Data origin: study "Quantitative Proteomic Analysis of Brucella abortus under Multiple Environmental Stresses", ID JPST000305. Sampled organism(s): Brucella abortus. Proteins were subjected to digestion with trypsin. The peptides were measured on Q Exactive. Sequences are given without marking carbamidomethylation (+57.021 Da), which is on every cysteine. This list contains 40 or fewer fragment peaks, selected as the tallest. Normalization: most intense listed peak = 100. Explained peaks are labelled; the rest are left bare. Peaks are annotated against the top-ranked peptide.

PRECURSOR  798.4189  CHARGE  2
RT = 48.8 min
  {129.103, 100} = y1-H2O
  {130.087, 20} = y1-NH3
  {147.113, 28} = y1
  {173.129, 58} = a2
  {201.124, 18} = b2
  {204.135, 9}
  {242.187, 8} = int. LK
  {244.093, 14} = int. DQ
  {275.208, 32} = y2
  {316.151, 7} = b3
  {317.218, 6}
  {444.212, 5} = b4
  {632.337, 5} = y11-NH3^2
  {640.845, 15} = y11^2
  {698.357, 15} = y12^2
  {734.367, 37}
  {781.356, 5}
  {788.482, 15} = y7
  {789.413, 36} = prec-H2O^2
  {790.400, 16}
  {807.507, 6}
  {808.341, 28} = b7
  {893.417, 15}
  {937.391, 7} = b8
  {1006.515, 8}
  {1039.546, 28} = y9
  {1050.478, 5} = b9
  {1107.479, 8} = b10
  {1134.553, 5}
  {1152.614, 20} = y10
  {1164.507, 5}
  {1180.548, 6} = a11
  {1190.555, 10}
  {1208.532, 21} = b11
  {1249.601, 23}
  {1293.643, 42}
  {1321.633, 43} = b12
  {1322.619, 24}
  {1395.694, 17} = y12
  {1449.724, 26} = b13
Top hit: SLDQLNDELGTLKK with a sodium ion in place of a proton (+21.982 Da); the site is not settled
Match confidence: 0.90
Lower-ranked matches: nothing close
Protein's organism: Brucella abortus